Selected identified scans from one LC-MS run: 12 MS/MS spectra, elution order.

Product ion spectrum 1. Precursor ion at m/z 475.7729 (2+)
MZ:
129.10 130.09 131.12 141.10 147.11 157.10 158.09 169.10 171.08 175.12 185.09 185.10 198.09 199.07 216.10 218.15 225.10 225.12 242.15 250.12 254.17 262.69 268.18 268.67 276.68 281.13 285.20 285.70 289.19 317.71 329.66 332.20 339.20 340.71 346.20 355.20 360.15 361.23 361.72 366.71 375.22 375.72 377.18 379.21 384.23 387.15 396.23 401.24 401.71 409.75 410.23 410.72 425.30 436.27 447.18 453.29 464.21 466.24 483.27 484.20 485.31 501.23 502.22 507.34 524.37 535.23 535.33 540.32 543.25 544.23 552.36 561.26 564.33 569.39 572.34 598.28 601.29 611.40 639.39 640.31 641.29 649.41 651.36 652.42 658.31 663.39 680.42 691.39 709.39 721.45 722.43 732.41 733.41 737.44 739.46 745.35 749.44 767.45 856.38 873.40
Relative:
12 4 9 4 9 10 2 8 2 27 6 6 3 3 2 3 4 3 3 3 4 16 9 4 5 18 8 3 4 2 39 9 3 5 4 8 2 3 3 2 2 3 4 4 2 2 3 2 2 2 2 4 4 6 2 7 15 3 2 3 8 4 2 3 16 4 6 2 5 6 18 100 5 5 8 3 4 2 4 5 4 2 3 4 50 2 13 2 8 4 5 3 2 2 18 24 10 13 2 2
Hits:
#1 LQHSPVAAK (90%)
Precursor mass error: -3.4 ppm
Explained intensity: 12%
Matched peaks: 147.11: y1 +K, 218.15: y2 +A, 289.19: y3 +A, 485.31: y5 +PV, 572.34: y6 +S, 709.39: y7 +H, 355.20: y7++, 242.15: b2 +LQ, 379.21: b3 +H, 466.24: b4 +S, 129.10: y1-H2O, 130.09: y1-NH3, 691.39: y7-H2O, 346.20: y7-H2O++, 410.23: y8-H2O++, 410.72: y8-NH3++, 225.12: b2-NH3
Probable co-eluting peptide: KRPAVQSPPSSDR, charge 3, m/z 475.59; its peaks: 175.12: y1, 285.20: b2, 377.18: y3, 453.29: b4, 464.21: y4, 552.36: b5, 561.26: y5, 658.31: y6, 680.42: b6, 745.35: y7, 767.45: b7, 873.40: y8

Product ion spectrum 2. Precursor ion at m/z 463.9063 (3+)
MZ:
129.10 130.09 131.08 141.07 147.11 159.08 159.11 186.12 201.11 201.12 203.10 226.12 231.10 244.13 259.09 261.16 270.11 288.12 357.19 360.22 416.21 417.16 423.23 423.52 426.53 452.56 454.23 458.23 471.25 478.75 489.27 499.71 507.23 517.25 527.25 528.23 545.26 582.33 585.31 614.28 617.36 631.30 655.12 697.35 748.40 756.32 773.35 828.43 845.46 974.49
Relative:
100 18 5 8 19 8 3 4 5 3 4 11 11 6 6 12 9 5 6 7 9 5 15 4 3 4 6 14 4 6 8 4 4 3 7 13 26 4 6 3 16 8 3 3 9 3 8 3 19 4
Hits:
#1 KGTEEPMKEVNK (99%)
Precursor mass error: +0.1 ppm
Explained intensity: 87%
From protein: DEK-C domain-containing protein (AXG93_2958s1190, A0A176VFR9)
Position in protein: 76-87
Matched peaks: 147.11: y1 +K, 261.16: y2 +N, 131.08: y2++, 360.22: y3 +V, 489.27: y4 +E, 617.36: y5 +K, 748.40: y6 +M, 845.46: y7 +P, 423.23: y7++, 974.49: y8 +E, 631.30: y11++ +GTE, 186.12: b2 +KG, 416.21: b4 +TE, 545.26: b5 +E, 773.35: b7 +PM, 129.10: y1-H2O, 130.09: y1-NH3, 244.13: y2-NH3, 471.25: y4-H2O, 828.43: y7-NH3, 478.75: y8-H2O++, 527.25: b5-H2O, 528.23: b5-NH3, 756.32: b7-NH3, 507.23: b9-NH3++, 458.23: precursor-NH3+++, 141.07: internal GT-H2O, 159.08: internal GT, 203.10: internal TE-CO, 231.10: internal TE, 259.09: internal EE, 270.11: internal GTE-H2O, 288.12: internal GTE, 357.19: internal PMK, 417.16: internal GTEE, 585.31: internal PMKEV

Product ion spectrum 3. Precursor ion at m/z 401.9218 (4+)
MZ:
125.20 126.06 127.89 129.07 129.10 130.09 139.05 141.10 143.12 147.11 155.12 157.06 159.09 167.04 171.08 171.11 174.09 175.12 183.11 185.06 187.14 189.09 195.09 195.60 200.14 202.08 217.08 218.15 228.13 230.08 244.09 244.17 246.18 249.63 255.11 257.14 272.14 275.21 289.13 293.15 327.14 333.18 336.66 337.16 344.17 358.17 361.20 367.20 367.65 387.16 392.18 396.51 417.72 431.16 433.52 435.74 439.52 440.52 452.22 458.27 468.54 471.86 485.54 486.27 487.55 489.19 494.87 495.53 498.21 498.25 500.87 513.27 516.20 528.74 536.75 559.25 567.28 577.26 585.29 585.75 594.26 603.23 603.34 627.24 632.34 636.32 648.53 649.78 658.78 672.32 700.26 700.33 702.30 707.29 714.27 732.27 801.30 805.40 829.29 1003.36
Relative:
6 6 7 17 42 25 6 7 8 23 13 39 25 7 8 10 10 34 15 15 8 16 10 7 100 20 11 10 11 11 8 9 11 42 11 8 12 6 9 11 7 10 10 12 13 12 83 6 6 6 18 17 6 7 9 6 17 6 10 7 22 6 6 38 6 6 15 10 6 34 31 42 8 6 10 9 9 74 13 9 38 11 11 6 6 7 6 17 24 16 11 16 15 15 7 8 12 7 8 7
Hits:
#1 SNSEDRDESSHWR (99%)
Precursor mass error: -1.9 ppm
Explained intensity: 37%
Matched peaks: 175.12: y1 +R, 361.20: y2 +W, 498.25: y3 +H, 249.63: y3++, 585.29: y4 +S, 293.15: y4++, 672.32: y5 +S, 336.66: y5++, 536.75: y8++ +RDE, 358.17: y8+++, 594.26: y9++ +D, 396.51: y9+++, 658.78: y10++ +E, 439.52: y10+++, 702.30: y11++ +S, 468.54: y11+++, 202.08: b2 +SN, 344.17: y2-NH3, 567.28: y4-H2O, 392.18: y6-H2O++, 585.75: y9-NH3++, 649.78: y10-H2O++, 185.06: b2-NH3, 1003.36: b9-NH3, 174.09: a2, 387.16: internal DRD, 498.21: internal SSHW, 516.20: internal EDRD, 159.09: imm W

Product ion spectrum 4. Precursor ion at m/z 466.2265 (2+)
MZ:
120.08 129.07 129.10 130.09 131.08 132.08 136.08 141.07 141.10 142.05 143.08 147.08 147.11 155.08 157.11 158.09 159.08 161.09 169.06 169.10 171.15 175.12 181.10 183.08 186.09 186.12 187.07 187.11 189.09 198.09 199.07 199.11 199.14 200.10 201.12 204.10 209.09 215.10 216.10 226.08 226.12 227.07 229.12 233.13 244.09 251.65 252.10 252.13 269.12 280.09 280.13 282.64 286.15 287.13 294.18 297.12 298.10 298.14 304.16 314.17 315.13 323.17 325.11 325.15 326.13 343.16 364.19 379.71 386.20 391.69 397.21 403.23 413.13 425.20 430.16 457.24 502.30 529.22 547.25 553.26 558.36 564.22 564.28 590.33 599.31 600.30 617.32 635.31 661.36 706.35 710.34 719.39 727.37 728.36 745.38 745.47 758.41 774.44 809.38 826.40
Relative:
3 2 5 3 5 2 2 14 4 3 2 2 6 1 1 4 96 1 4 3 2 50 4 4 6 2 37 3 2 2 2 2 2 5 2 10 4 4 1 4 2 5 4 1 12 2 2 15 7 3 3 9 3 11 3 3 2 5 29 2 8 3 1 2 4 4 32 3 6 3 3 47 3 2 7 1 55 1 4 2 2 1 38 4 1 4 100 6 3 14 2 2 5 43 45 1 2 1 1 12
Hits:
#1 DAQDVVER (99%)
Precursor mass error: -2.4 ppm
Explained intensity: 70%
Matched peaks: 175.12: y1 +R, 304.16: y2 +E, 403.23: y3 +V, 502.30: y4 +V, 251.65: y4++, 617.32: y5 +D, 745.38: y6 +Q, 187.07: b2 +DA, 315.13: b3 +Q, 430.16: b4 +D, 529.22: b5 +V, 157.11: y1-H2O, 158.09: y1-NH3, 286.15: y2-H2O, 386.20: y3-NH3, 599.31: y5-H2O, 600.30: y5-NH3, 727.37: y6-H2O, 728.36: y6-NH3, 364.19: y6-H2O++, 169.06: b2-H2O, 297.12: b3-H2O, 298.10: b3-NH3, 413.13: b4-NH3, 159.08: a2, 287.13: a3, 171.15: internal VV-CO, 187.11: internal DV-CO, 199.14: internal VV, 200.10: internal AQ, 201.12: internal VE-CO, 215.10: internal DV, 216.10: internal QD-CO, 229.12: internal VE, 244.09: internal QD, 314.17: internal DVV, 343.16: internal QDV

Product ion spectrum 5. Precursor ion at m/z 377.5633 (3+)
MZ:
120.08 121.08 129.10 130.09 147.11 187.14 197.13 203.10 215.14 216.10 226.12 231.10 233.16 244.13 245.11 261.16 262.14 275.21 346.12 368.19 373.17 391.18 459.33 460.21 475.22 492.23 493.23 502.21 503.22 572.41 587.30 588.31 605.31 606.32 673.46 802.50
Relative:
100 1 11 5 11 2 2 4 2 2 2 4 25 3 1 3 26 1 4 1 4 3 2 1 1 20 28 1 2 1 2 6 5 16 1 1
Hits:
#1 ITNETIALKK (90%)
Precursor mass error: -2.3 ppm
Explained intensity: 14%
From protein: cyclin-dependent kinase (AXG93_1027s1100, A0A176W1S0)
Position in protein: 25-34
Matched peaks: 147.11: y1 +K, 275.21: y2 +K, 459.33: y4 +AL, 572.41: y5 +I, 673.46: y6 +T, 802.50: y7 +E, 215.14: b2 +IT, 129.10: y1-H2O, 130.09: y1-NH3, 197.13: b2-H2O, 187.14: a2

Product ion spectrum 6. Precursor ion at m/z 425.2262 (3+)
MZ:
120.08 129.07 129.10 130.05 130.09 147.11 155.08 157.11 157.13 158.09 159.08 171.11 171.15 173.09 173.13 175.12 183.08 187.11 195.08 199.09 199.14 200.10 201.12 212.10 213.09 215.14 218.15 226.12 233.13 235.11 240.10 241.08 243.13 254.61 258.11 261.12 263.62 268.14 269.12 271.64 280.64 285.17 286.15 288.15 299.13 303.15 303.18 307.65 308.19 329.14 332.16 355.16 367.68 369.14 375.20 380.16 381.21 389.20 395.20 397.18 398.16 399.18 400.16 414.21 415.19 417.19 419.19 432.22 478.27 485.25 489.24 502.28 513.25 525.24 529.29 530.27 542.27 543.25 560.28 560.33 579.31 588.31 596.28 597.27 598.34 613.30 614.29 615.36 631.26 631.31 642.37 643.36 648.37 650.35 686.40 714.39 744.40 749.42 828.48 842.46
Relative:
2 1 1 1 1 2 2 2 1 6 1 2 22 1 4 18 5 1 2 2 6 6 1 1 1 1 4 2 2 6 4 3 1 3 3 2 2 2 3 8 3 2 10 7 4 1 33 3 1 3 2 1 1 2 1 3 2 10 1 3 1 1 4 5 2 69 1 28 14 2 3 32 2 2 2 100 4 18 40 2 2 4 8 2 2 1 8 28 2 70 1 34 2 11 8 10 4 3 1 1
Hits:
#1 RMELIAQEQR (99%)
Precursor mass error: -3.2 ppm
Explained intensity: 77%
From protein: Large ribosomal subunit protein uL4 C-terminal domain-containing protein (AXG93_2779s1090, A0A176W4M1)
Position in protein: 339-348
Matched peaks: 175.12: y1 +R, 303.18: y2 +Q, 432.22: y3 +E, 560.28: y4 +Q, 280.64: y4++, 631.31: y5 +A, 744.40: y6 +I, 288.15: b2 +RM, 417.19: b3 +E, 530.27: b4 +L, 643.36: b5 +I, 714.39: b6 +A, 842.46: b7 +Q, 157.11: y1-H2O, 158.09: y1-NH3, 285.17: y2-H2O, 286.15: y2-NH3, 414.21: y3-H2O, 415.19: y3-NH3, 542.27: y4-H2O, 543.25: y4-NH3, 271.64: y4-H2O++, 613.30: y5-H2O, 614.29: y5-NH3, 307.65: y5-NH3++, 485.25: y8-NH3++, 399.18: b3-H2O, 400.16: b3-NH3, 513.25: b4-NH3, 389.20: a3, 502.28: a4, 615.36: a5, 686.40: a6, 200.10: internal AQ, 240.10: internal QE-H2O, 258.11: internal QE, 329.14: internal AQE

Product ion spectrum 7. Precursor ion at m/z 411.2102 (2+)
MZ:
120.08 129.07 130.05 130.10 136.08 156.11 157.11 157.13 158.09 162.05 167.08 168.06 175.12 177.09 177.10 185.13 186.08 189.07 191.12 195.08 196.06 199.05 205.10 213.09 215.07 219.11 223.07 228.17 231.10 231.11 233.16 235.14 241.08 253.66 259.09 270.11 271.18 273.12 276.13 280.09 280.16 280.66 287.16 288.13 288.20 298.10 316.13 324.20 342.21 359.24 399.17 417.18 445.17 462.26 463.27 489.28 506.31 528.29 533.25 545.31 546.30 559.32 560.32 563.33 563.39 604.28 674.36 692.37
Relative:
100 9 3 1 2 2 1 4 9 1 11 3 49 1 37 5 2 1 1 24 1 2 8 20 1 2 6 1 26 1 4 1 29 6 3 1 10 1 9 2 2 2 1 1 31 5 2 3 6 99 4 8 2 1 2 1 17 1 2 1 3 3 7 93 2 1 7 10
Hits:
#1 EEGFALR (99%)
Precursor mass error: -2.5 ppm
Explained intensity: 80%
From protein: Clathrin light chain (AXG93_3661s1410, A0A176VMV7)
Position in protein: 159-165
Matched peaks: 175.12: y1 +R, 288.20: y2 +L, 359.24: y3 +A, 506.31: y4 +F, 253.66: y4++, 563.33: y5 +G, 692.37: y6 +E, 259.09: b2 +EE, 157.11: y1-H2O, 158.09: y1-NH3, 271.18: y2-NH3, 342.21: y3-NH3, 489.28: y4-NH3, 546.30: y5-NH3, 674.36: y6-H2O, 241.08: b2-H2O, 298.10: b3-H2O, 445.17: b4-H2O, 231.10: a2, 157.13: internal AL-CO, 177.10: internal GF-CO, 185.13: internal AL, 191.12: internal FA-CO, 205.10: internal GF, 219.11: internal FA, 276.13: internal GFA, 120.08: imm F

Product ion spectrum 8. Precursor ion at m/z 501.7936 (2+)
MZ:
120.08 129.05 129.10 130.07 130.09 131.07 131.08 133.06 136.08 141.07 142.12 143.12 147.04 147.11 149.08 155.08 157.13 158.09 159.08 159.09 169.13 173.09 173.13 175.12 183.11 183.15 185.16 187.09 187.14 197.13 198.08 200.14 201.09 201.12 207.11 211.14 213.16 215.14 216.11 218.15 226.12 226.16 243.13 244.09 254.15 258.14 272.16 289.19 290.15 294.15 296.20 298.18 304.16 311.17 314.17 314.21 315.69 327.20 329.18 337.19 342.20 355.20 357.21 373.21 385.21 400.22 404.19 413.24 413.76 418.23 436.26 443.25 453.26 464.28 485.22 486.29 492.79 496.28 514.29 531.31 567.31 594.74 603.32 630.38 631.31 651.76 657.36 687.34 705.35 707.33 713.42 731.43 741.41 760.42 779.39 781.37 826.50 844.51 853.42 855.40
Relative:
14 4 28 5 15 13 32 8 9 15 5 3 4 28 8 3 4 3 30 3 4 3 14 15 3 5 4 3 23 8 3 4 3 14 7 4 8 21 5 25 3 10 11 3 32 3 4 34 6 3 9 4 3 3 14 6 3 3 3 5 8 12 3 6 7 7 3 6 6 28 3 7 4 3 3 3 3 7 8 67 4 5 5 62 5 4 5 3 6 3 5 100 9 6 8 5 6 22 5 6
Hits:
#1 GTLTVLEAAK (99%)
Precursor mass error: -3.1 ppm
Explained intensity: 71%
Matched peaks: 147.11: y1 +K, 218.15: y2 +A, 289.19: y3 +A, 418.23: y4 +E, 531.31: y5 +L, 630.38: y6 +V, 315.69: y6++, 731.43: y7 +T, 844.51: y8 +L, 159.08: b2 +GT, 272.16: b3 +L, 373.21: b4 +T, 129.10: y1-H2O, 130.09: y1-NH3, 200.14: y2-H2O, 201.12: y2-NH3, 400.22: y4-H2O, 514.29: y5-NH3, 713.42: y7-H2O, 357.21: y7-H2O++, 826.50: y8-H2O, 413.76: y8-H2O++, 464.28: y9-H2O++, 141.07: b2-H2O, 254.15: b3-H2O, 355.20: b4-H2O, 131.08: a2, 492.79: precursor-H2O++, 173.09: internal EA-CO, 185.16: internal VL-CO, 187.14: internal TL-CO, 197.13: internal TL-H2O, 201.09: internal EA, 213.16: internal VL, 215.14: internal TL, 243.13: internal LE, 296.20: internal LTV-H2O, 314.17: internal LEA, 314.21: internal LTV, 342.20: internal VLE, 385.21: internal LEAA, 413.24: internal VLEA, 443.25: internal TVLE

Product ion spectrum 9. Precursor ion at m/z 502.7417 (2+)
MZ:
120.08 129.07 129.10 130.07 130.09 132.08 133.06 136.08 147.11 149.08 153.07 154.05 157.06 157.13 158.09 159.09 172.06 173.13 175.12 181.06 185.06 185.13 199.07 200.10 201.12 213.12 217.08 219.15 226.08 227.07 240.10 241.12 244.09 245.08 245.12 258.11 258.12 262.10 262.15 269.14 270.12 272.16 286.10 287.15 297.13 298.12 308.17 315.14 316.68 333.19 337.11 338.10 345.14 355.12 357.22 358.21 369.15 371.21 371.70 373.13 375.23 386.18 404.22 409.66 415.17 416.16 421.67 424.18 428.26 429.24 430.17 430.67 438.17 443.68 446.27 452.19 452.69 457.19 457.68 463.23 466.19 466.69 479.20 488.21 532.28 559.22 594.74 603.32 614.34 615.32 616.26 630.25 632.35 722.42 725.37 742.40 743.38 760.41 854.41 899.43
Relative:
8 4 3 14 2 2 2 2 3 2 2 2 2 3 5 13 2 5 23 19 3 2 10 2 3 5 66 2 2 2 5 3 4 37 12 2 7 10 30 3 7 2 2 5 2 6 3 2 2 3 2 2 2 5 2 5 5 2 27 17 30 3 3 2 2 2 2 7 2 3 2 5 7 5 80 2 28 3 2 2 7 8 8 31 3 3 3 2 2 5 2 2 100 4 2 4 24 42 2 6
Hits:
#1 DEQWALSR (99%)
Precursor mass error: -3.4 ppm
Explained intensity: 67%
From protein: Ribosomal protein L30 ferredoxin-like fold domain-containing protein (AXG93_4492s1460, A0A176W789)
Position in protein: 22-29
Matched peaks: 175.12: y1 +R, 262.15: y2 +S, 375.23: y3 +L, 446.27: y4 +A, 632.35: y5 +W, 316.68: y5++, 760.41: y6 +Q, 245.08: b2 +DE, 373.13: b3 +Q, 559.22: b4 +W, 630.25: b5 +A, 158.09: y1-NH3, 245.12: y2-NH3, 357.22: y3-H2O, 358.21: y3-NH3, 428.26: y4-H2O, 429.24: y4-NH3, 614.34: y5-H2O, 615.32: y5-NH3, 308.17: y5-NH3++, 742.40: y6-H2O, 743.38: y6-NH3, 371.70: y6-H2O++, 227.07: b2-H2O, 355.12: b3-H2O, 217.08: a2, 345.14: a3, 157.13: internal AL-CO, 173.13: internal LS-CO, 185.13: internal AL, 201.12: internal LS, 240.10: internal EQ-H2O, 258.11: internal EQ, 258.12: internal WA, 272.16: internal ALS, 287.15: internal QW-CO, 315.14: internal QW, 371.21: internal WAL, 386.18: internal QWA, 159.09: imm W

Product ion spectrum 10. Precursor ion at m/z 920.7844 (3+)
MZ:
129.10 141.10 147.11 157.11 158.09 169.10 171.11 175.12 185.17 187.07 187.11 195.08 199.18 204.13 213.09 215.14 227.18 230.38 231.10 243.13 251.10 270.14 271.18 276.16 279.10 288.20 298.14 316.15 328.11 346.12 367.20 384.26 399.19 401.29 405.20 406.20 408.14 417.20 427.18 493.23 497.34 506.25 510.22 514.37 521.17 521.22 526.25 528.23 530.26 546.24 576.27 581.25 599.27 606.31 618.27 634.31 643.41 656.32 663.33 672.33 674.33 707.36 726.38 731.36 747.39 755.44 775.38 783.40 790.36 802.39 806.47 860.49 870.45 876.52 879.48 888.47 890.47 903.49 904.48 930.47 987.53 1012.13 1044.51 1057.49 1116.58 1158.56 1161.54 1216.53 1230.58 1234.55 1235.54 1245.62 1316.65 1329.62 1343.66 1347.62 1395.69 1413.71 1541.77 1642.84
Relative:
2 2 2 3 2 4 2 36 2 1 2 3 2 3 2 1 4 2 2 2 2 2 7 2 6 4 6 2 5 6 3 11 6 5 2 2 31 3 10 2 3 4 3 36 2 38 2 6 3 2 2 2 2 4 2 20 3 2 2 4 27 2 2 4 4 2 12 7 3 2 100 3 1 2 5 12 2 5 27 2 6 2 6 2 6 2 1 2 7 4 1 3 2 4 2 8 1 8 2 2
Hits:
#1 ETDVTASTADKDLPAEEVLTPATEEK (99%)
Precursor mass error: +2.8 ppm
Explained intensity: 27%
From protein: Uncharacterized protein (MARPO_0081s0068, A0A2R6WKH0)
Position in protein: 6779-6804
Matched peaks: 147.11: y1 +K, 276.16: y2 +E, 405.20: y3 +E, 506.25: y4 +T, 674.33: y6 +PA, 775.38: y7 +T, 888.47: y8 +L, 987.53: y9 +V, 1116.58: y10 +E, 1245.62: y11 +E, 1316.65: y12 +A, 1413.71: y13 +P, 707.36: y13++, 231.10: b2 +ET, 346.12: b3 +D, 546.24: b5 +VT, 1234.55: b12, 1347.62: b13 +L, 129.10: y1-H2O, 656.32: y6-H2O, 870.45: y8-H2O, 1395.69: y13-H2O, 213.09: b2-H2O, 328.11: b3-H2O, 427.18: b4-H2O, 528.23: b5-H2O, 599.27: b6-H2O, 1216.53: b12-H2O, 1329.62: b13-H2O, 270.14: internal TPA, 298.14: internal PAE, 316.15: internal TDV, 399.19: internal PATE, 417.20: internal TDVT, 526.25: internal PAEEV

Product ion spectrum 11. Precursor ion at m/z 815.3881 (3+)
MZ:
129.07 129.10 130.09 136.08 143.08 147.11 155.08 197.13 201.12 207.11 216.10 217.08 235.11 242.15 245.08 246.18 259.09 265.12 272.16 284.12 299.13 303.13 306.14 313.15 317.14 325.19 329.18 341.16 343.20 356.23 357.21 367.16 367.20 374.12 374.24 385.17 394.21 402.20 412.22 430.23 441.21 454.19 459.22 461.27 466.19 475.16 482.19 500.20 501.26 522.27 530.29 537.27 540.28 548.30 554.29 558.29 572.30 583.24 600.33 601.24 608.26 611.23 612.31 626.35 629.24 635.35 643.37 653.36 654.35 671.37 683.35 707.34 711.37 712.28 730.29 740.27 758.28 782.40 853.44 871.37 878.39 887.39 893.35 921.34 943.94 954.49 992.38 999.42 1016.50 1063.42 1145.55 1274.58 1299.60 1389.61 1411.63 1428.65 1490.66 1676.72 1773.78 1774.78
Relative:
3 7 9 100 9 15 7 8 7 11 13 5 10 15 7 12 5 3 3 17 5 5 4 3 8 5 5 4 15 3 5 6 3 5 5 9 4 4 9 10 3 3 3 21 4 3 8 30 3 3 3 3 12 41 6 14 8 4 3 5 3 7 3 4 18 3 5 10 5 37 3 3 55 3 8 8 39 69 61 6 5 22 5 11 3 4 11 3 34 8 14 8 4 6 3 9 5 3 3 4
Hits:
#1 AAVTSQLPGETDEEYAAYSSQVK (99%)
Precursor mass error: +1.4 ppm
Explained intensity: 80%
From protein: NAD-dependent epimerase/dehydratase domain-containing protein (AXG93_3822s1230, A0A176WJZ0)
Position in protein: 126-148
Matched peaks: 147.11: y1 +K, 246.18: y2 +V, 374.24: y3 +Q, 461.27: y4 +S, 548.30: y5 +S, 711.37: y6 +Y, 782.40: y7 +A, 853.44: y8 +A, 1016.50: y9 +Y, 1145.55: y10 +E, 1274.58: y11 +E, 1389.61: y12 +D, 1490.66: y13 +T, 1676.72: y15 +GE, 1773.78: y16 +P, 887.39: y16++, 943.94: y17++ +L, 143.08: b2 +AA, 242.15: b3 +V, 343.20: b4 +T, 430.23: b5 +S, 558.29: b6 +Q, 671.37: b7 +L, 954.49: b10 +PGE, 1299.60: b13 +TDE, 1428.65: b14 +E, 129.10: y1-H2O, 130.09: y1-NH3, 356.23: y3-H2O, 357.21: y3-NH3, 530.29: y5-H2O, 878.39: y16-H2O++, 325.19: b4-H2O, 412.22: b5-H2O, 540.28: b6-H2O, 653.36: b7-H2O, 1411.63: b14-NH3, 643.37: a7, 155.08: internal PG, 201.12: internal VT, 207.11: internal YA-CO, 216.10: internal SQ, 217.08: internal TD, 235.11: internal YA, 245.08: internal DE, 259.09: internal EE, 272.16: internal AVT, 284.12: internal PGE, 299.13: internal TSQ-H2O, 303.13: internal SSQ, 306.14: internal YAA, 317.14: internal TSQ, 329.18: internal SQL, 374.12: internal DEE, 385.17: internal PGET, 402.20: internal SSQV, 466.19: internal YSSQ, 475.16: internal ETDE, 500.20: internal PGETD, 629.24: internal PGETDE, 136.08: imm Y, 1774.78: y16 13C

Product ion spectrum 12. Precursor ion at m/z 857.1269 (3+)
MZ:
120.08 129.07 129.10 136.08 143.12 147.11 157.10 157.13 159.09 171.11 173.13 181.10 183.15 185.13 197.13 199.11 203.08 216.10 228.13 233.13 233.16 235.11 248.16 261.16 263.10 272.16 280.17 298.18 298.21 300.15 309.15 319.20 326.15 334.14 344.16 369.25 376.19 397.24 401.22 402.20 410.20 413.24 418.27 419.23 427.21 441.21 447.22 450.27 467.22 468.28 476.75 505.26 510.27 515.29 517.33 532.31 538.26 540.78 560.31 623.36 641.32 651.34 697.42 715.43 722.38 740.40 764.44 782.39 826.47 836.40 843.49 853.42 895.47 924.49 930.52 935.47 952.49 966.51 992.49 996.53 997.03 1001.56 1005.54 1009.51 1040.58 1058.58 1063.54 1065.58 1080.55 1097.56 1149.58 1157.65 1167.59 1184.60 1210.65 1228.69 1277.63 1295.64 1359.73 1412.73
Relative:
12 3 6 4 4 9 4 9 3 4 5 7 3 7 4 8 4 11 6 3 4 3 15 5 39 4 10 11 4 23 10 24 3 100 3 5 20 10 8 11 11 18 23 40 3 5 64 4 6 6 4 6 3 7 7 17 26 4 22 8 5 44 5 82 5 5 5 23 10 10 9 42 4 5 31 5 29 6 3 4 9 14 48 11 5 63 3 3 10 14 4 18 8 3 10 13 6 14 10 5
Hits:
#1 FDAILPPNTGAIMAVGASQPTVVATK (99%)
Precursor mass error: -1.3 ppm
Explained intensity: 72%
Matched peaks: 147.11: y1 +K, 248.16: y2 +T, 319.20: y3 +A, 418.27: y4 +V, 517.33: y5 +V, 715.43: y7 +PT, 843.49: y8 +Q, 930.52: y9 +S, 1001.56: y10 +A, 1058.58: y11 +G, 1157.65: y12 +V, 1228.69: y13 +A, 1359.73: y14 +M, 1005.54: y21++, 263.10: b2 +FD, 334.14: b3 +A, 447.22: b4 +I, 560.31: b5 +L, 1097.56: b11, 1210.65: b12 +I, 1412.73: b14 +MA, 129.10: y1-H2O, 697.42: y7-H2O, 826.47: y8-NH3, 1040.58: y11-H2O, 996.53: y21-H2O++, 997.03: y21-NH3++, 235.11: a2, 419.23: a4, 532.31: a5, 129.07: internal GA, 143.12: internal AV-CO, 157.10: internal VG, 157.13: internal AI-CO, 171.11: internal AV, 181.10: internal PT-H2O, 185.13: internal AI, 199.11: internal PT, 203.08: internal MA, 216.10: internal NT, 228.13: internal AVG, 272.16: internal VAT, 280.17: internal PTV-H2O, 298.18: internal PTV, 298.21: internal AIL, 300.15: internal DAI, 309.15: internal PPN, 344.16: internal NTGA, 397.24: internal PTVV, 410.20: internal PPNT, 413.24: internal DAIL, 441.21: internal PNTGA, 467.22: internal PPNTG, 468.28: internal PTVVA, 538.26: internal PPNTGA, 120.08: imm F

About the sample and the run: Species sampled: Marchantia polymorpha. Cleaved with trypsin. Instrument and fragmentation method: Orbitrap Exploris 480, HCD.